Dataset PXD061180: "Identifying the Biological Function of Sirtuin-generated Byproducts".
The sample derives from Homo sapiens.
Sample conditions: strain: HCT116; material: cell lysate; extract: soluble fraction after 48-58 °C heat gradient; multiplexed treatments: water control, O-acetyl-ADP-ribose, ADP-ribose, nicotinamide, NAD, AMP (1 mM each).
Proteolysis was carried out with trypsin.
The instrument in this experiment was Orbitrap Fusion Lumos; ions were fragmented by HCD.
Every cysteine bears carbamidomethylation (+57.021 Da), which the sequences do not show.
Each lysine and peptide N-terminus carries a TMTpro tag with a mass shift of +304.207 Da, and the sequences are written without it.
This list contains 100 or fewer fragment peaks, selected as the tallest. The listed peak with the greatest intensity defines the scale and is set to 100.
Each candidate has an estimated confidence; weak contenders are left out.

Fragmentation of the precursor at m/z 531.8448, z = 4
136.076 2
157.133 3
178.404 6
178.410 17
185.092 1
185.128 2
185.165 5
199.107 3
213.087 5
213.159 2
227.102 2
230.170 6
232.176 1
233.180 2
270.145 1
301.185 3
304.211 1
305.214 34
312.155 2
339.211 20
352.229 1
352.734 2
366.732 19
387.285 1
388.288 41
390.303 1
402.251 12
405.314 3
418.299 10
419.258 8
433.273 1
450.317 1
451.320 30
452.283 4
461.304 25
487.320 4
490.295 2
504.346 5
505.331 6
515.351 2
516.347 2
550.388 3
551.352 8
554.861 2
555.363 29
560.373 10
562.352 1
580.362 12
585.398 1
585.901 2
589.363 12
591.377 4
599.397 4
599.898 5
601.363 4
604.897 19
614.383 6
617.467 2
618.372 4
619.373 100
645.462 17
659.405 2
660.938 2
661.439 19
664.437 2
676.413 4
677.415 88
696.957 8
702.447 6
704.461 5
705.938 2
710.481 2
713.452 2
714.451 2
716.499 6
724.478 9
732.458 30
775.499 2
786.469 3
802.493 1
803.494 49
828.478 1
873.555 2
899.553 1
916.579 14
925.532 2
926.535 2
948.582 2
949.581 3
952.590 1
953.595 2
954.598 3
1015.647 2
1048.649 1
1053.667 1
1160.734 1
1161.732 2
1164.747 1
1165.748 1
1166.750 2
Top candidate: LSNLALVKPEK
Confidence: 99%
Next best: none
Modifications: only the fixed ones; Elemental formula: C79[13C]21H173N17[15N]6O25; Monoisotopic mass: 2123.3500 Da; Cleavages seen: 10 of 10; Source protein: Programmed cell death protein 5 (PDCD5, O14737); Protein's organism: Homo sapiens; Order not fixed by the main ion series: none
Peak annotations: 157.133 = LA-CO internal | 185.128 = LA internal | 185.165 = LV-CO internal | 199.107 = PE-CO internal | 213.159 = LV internal | 227.102 = PE internal | 305.214 = intact tag | 339.211 = y3(2+) | 390.303 = a1 | 418.299 = b1 | 451.320 = y1 | 487.320 = b2-H2O | 505.331 = b2 | 555.363 = y4(2+) | 562.352 = y2-H2O | 580.362 = y2 | 591.377 = a3 | 601.363 = b3-H2O | 604.897 = y5(2+) | 619.373 = b3 | 645.462 = LVK internal | 659.405 = y3-H2O | 661.439 = y6(2+) | 677.415 = y3 | 696.957 = y7(2+) | 704.461 = a4 | 714.451 = b4-H2O | 716.499 = ALVK internal | 724.478 = b8(2+) | 732.458 = b4 | 775.499 = a5 | 786.469 = b5-NH3 | 803.494 = b5 | 899.553 = b6-NH3 | 916.579 = b6 | 1015.647 = b7